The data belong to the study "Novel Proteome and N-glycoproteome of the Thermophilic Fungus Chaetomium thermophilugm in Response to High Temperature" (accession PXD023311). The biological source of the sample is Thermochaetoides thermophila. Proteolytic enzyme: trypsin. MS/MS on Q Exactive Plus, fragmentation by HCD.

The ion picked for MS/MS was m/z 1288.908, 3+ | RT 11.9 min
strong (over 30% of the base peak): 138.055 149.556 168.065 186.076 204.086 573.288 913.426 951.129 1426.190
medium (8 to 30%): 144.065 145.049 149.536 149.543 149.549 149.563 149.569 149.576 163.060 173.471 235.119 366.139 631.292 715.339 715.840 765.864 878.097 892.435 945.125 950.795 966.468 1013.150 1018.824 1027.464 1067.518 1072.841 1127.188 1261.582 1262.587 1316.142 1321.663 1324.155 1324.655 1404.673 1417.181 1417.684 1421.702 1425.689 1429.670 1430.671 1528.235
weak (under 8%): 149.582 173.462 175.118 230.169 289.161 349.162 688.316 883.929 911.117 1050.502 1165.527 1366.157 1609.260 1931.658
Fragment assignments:
175.12,y1 +R
289.16,y2 +N
573.29,y4 +HF
688.32,y5 +D
913.43,y7 +PQ
1027.46,y8 +N
1261.58,y10 +PH
631.29,y10++
1429.67,y12 +PA
715.34,y12++
765.86,y13++ +T
892.44,y16++ +PGV
1050.50,y19++ +TNT
138.06,HexNAc fragment oxonium
144.07,HexNAc fragment oxonium
168.07,HexNAc-2H2O oxonium
186.08,HexNAc-H2O oxonium
204.09,HexNAc oxonium
366.14,HexHexNAc oxonium
950.80,Y1+++
1324.16,Y0++
1425.69,Y1++
235.12,int(PH)
349.16,int(PHN)
230.17,whole tag
715.84,y12++ M+1
951.13,Y1+++ M+1
1262.59,y10 M+1
1324.66,Y0++ M+1
1426.19,Y1++ M+1
1430.67,y12 M+1
Leading candidate: [+229.1629]-GN[+1216.4229]FTNTPGVTPAPHNPQDHFNR picked at isotope +1
Confidence: highly likely
Molecular formula: C159[13C]4H248N37[15N]O70 | Explained intensity: 65% | Backbone bonds with an ion: 11 of 21 | Protein's organism: Chaetomium thermophilum